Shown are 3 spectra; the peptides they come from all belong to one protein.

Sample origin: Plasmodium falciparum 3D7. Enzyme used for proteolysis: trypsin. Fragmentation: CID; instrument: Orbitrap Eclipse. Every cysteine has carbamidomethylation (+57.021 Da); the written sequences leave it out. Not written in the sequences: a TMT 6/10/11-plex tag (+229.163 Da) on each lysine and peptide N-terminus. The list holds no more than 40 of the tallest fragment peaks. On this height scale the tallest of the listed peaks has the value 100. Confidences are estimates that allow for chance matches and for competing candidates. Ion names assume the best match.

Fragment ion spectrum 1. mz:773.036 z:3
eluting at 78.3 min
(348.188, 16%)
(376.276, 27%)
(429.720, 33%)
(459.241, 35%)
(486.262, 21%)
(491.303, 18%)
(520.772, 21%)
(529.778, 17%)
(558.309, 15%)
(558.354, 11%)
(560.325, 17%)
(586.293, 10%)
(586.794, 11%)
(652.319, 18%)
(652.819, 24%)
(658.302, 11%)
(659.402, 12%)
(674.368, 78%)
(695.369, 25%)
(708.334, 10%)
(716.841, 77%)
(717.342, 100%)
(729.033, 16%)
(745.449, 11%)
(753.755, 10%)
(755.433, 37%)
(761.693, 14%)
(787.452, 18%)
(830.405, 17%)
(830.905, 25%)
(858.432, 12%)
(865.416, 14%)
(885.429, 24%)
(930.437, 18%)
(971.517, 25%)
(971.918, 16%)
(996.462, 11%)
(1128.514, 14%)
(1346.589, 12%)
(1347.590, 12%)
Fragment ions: 376.276 -> y1 +K; 491.303 -> y2 +D; 658.302 -> y3 +S[+79.9663]; 885.429 -> y5 +IN; 1128.514 -> y7 +NE; 1346.589 -> y9 +SM; 459.241 -> b2 +ND; 558.309 -> b3 +V; 695.369 -> b4 +H; 348.188 -> b4^2; 858.432 -> b5 +Y; 429.720 -> b5^2; 971.517 -> b6 +I; 486.262 -> b6^2; 529.778 -> b7^2 +S; 652.319 -> b9^2 +MN; 716.841 -> b10^2 +E; 830.405 -> b12^2 +IN; 560.325 -> y3-H3PO4; 674.368 -> y4-H3PO4; 787.452 -> y5-H3PO4; 996.462 -> y6-H2O; 520.772 -> b7-H2O^2; 586.293 -> b8-H2O^2; 708.334 -> b10-NH3^2; 586.794 -> b8-H2O^2 M+1; 652.819 -> b9^2 M+1; 717.342 -> b10^2 M+1; 830.905 -> b12^2 M+1; 1347.590 -> y9 M+1
Match: NDVHYISMNEINS[+79.9663]DK [very strong]

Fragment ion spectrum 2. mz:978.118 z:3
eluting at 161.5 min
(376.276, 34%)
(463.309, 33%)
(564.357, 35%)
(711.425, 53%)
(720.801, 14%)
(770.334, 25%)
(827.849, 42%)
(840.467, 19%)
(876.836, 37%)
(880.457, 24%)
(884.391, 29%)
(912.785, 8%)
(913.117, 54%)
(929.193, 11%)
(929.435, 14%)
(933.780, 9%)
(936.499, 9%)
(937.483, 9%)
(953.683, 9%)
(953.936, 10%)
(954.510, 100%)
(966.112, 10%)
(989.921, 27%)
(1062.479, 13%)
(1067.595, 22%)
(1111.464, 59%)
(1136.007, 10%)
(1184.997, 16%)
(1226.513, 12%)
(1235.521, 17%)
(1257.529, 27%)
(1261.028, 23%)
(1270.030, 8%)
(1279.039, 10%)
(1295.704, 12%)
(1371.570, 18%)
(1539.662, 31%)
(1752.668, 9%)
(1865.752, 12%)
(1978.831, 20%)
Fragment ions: 376.276 -> y1 +K; 463.309 -> y2 +S; 564.357 -> y3 +T; 711.425 -> y4 +F; 840.467 -> y5 +E; 954.510 -> y6 +N; 1067.595 -> y7 +I; 1295.704 -> y9 +DL; 1257.529 -> b8; 1371.570 -> b9 +N; 1752.668 -> b12 +S[+79.9663]VD; 1865.752 -> b13 +L; 1978.831 -> b14 +I; 936.499 -> y6-H2O; 937.483 -> y6-NH3; 1539.662 -> b11-H3PO4
Match: IDEQM[+15.9949]S[+79.9663]DINS[+79.9663]VDLINEFTSK [very strong]

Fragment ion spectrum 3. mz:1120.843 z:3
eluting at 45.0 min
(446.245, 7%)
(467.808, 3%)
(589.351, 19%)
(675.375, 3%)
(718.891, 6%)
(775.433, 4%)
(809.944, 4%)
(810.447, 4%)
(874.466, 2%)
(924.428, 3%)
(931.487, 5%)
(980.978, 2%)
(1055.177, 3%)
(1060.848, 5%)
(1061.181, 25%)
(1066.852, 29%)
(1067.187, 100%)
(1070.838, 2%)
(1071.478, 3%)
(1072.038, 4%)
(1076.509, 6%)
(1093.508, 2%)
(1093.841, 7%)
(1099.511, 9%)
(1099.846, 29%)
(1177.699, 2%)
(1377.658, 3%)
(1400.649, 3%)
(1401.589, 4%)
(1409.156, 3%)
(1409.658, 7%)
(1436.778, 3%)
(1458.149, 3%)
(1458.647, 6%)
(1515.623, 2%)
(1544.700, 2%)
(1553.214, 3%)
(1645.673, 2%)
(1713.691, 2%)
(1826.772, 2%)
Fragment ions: 467.808 -> y4^2; 1177.699 -> y6 +NE; 589.351 -> y6^2; 675.375 -> y8^2 +GD; 1436.778 -> y9 +S; 718.891 -> y9^2; 775.433 -> y10^2 +I; 1458.149 -> y21^2; 446.245 -> b2 +TD; 924.428 -> b6; 1401.589 -> b10; 1515.623 -> b11 +N; 809.944 -> y11-H3PO4^2; 874.466 -> y12-H3PO4^2; 931.487 -> y13-H3PO4^2; 1093.508 -> y15-NH3^2; 1409.156 -> y21-H3PO4^2; 1713.691 -> b13-H3PO4; 1826.772 -> b14-H3PO4; 1099.511 -> prec-CH4SO^3; 810.447 -> y11-H3PO4^2 M+1; 1099.846 -> prec-CH4SO^3 M+1; 1409.658 -> y21-H3PO4^2 M+1; 1458.647 -> y21^2 M+1
Match: TDSNYNM[+15.9949]SNENES[+79.9663]ISGDNENSKK [very strong]

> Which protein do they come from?
Serine/threonine-protein phosphatase (PF3D7_1018200, C6S3C9).